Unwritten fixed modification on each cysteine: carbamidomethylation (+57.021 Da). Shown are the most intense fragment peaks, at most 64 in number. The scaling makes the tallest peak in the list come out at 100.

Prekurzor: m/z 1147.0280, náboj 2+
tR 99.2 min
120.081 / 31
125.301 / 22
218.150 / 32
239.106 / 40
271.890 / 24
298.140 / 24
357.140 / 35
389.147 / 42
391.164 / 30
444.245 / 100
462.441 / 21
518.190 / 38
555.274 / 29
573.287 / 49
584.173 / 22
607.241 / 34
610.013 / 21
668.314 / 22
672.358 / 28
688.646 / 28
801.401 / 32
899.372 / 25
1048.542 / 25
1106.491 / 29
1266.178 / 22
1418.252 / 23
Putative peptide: SGPDFGGLGEEAEFVEVEPEAK
How sure: very likely
Could also be: n/a
PTMs: none; Chemical formula: C101H149N23O38; Theoretical neutral mass: 2292.0434 Da; Share of listed intensity explained: 43%; From protein: Sorting and assembly machinery component 50 homolog (SAMM50, Q9Y512); Location: 15-36; Taxon: Homo sapiens; Neutral mass: 2292.041 Da; Cleavage: one end was not made by the enzyme; Residues whose order the peaks leave open: S1-D4, F5-V15, P19-E20, A21-K22
Fragment assignments:
120.081 / 31 <imm F>
125.301 / 22 <?>
218.150 / 32 <y2>
239.106 / 40 <?>
271.890 / 24 <?>
298.140 / 24 <int PEA>
357.140 / 35 <b4>
389.147 / 42 <?>
391.164 / 30 <?>
444.245 / 100 <y4>
462.441 / 21 <?>
518.190 / 38 <?>
555.274 / 29 <y5-H2O>
573.287 / 49 <y5>
584.173 / 22 <?>
607.241 / 34 <?>
610.013 / 21 <?>
668.314 / 22 <?>
672.358 / 28 <y6>
688.646 / 28 <?>
801.401 / 32 <y7>
899.372 / 25 <?>
1048.542 / 25 <?>
1106.491 / 29 <?>
1266.178 / 22 <?>
1418.252 / 23 <?>

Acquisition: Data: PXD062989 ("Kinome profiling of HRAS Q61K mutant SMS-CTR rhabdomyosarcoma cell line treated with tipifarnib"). Biological source: Homo sapiens. Conditions of this sample: strain: SMS-CTR; material: rhabdomyosarcoma cell line; genotype: HRAS Q61K mutant; extract: multiplexed kinase inhibitor bead enrichment. Protein cleavage by trypsin. Spectra were acquired by HCD fragmentation; the instrument was Q Exactive HF.